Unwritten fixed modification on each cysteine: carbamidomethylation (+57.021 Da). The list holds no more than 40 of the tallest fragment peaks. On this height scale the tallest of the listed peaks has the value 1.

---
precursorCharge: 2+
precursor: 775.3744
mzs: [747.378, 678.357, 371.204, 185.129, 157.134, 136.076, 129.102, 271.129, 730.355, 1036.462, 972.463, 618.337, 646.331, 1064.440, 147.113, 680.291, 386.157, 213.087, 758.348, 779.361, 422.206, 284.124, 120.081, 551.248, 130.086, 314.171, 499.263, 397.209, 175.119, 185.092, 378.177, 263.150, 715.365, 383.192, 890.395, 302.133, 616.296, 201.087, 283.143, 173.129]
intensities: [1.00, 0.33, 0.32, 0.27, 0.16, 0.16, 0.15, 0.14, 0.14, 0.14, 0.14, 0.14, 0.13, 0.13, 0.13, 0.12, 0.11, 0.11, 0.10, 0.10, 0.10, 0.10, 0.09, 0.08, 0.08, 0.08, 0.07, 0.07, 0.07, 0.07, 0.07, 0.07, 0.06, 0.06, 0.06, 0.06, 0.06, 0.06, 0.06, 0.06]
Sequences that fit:
- IAETVEQVEEM(+15.99)QK - 99%
PTMs: oxidation on M11
Chemical formula: C64H108N16O26S
Explained intensity: 36%
Peak identities: 129.102 y1-18; 130.086 y1-17; 147.113 y1; 157.134 a2; 185.129 b2; 284.124 internal-AET-18; 302.133 internal-AET; 314.171 b3; 397.209 b4-18; 422.206 y3; 551.248 y4; 616.296 y5-64; 680.291 y5; 715.365 y6-64; 779.361 y6; 890.395 y7-17; 972.463 y8-64; 1036.462 y8

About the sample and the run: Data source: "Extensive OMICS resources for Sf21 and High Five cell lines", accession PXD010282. Species in the dataset: Spodoptera frugiperda and Trichoplusia ni. enzyme=trypsin. Multiply charged fragments may be listed at their singly charged m/z, since the data were charge-deconvoluted.